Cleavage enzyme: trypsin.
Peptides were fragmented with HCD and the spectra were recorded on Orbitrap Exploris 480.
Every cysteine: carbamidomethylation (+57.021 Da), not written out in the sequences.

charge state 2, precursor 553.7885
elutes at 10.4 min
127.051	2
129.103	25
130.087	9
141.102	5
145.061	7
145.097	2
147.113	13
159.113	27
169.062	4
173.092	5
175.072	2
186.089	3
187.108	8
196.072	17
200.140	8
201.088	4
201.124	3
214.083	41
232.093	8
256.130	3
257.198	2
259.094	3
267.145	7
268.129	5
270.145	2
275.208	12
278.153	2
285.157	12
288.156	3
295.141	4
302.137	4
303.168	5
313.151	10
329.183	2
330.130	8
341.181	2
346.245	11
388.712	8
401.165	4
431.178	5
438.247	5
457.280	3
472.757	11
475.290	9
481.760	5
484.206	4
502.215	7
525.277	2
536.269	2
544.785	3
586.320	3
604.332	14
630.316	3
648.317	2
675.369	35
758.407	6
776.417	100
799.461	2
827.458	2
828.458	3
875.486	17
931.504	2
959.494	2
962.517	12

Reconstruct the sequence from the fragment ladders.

The precursor appears at m/z 553.7885 with charge 2+; its neutral mass is 1105.562 Da.

y series (read from the C-terminus; start 19.018, water plus a proton):
y1 147.113: +128.095 = K
y2 275.208: +128.095 = K
y3 346.245: +71.037 = A
y4 475.290: +129.045 = E
y5 604.332: +129.042 = E
y6 675.369: +71.037 = A
y7 776.417: +101.048 = T
y8 875.486: +99.069 = V
y9 962.517: +87.031 = S
Going from the last y ion to the whole peptide (MH+): 144.05 = possibly G + S (order not shown)

b series (read from the N-terminus; start 1.007, a proton):
b2 145.061: +144.054 = possibly G + S (order not shown)
b3 232.093: +87.032 = S

Putting the steps together: {144.054}SVTAEEAKK. This is not a full sequence.

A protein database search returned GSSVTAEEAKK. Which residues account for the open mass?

GS weighs 144.053, for the gap of 144.054.
The peptide's calculated mass is 1105.562 Da.

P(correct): 0.99
Peaks accounted for: y1 (147.113); y2 (275.208); y3 (346.245); y4 (475.290); y5 (604.332); y6 (675.369); y7 (776.417); y7(2+) (388.712); y8 (875.486); y8(2+) (438.247); y9 (962.517); y9(2+) (481.760); y10(2+) (525.277); b2 (145.061); b3 (232.093); y1-18 (129.103); y1-17 (130.087); y2-18 (257.198); y4-18 (457.280); y5-18 (586.320); y6-18(2+) (329.183); y7-18 (758.407); y9-18(2+) (472.757); b2-18 (127.051); b3-18 (214.083); b4-18 (313.151); parent-18(2+) (544.785); TA-28 internal (145.097); SV-28 internal (159.113); TA internal (173.092); SS internal (175.072); SV internal (187.108); AK internal (200.140); AE internal (201.088); VT internal (201.124); EE internal (259.094); SVT-18 internal (270.145); SVT internal (288.156); TAE internal (302.137); AEE internal (330.130); AEEA internal (401.165); TAEE internal (431.178)